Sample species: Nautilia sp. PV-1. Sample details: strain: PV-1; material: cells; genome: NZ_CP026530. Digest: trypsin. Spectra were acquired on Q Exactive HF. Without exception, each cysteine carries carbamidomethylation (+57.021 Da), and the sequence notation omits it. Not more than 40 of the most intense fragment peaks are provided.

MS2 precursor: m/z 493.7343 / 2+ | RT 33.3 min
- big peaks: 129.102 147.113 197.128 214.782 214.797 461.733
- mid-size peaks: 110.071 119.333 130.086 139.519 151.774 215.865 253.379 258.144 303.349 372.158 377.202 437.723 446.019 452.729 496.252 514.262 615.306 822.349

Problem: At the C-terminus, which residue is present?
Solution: Lysine (K).

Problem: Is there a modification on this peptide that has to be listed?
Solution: Yes, the peptide bears cyclisation to pyroglutamate on the N-terminus and oxidation on M3.

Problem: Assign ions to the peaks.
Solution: {"y1": 147.113, "y3": 377.202, "y4": 514.262, "y5": 615.306, "b3": 372.158, "y1-H2O": 129.102, "y1-NH3": 130.086, "y2-H2O": 258.144, "y4-H2O": 496.252, "b7-H2O": 822.349, "a2": 197.128, "precursor-CH4SO 2+": 461.733, "imm(H)": 110.071}

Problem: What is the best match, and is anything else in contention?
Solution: [-17.0265]-QLM[+15.9949]THTEK
Conf.: firm, 99%

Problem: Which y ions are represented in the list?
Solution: y1, y3, y4 and y5.